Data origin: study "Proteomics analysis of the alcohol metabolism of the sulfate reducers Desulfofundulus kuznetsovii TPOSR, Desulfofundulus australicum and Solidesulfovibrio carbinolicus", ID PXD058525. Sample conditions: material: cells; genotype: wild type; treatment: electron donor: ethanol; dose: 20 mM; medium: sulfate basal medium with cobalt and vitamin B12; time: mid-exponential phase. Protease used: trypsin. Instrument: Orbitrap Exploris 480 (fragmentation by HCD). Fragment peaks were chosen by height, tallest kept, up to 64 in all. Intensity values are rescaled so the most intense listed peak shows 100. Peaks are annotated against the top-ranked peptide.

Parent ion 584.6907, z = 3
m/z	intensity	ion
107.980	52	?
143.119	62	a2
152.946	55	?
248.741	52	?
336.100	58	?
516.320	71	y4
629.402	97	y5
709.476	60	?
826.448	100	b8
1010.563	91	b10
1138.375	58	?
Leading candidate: GLADRLAEIAIIIEVR
Confidence in the match: high
Lower-ranked matches: nothing close
Elemental formula: C78H138N22O23; Theoretical neutral mass: 1751.0305 Da; Backbone bonds with an ion: 4 of 15; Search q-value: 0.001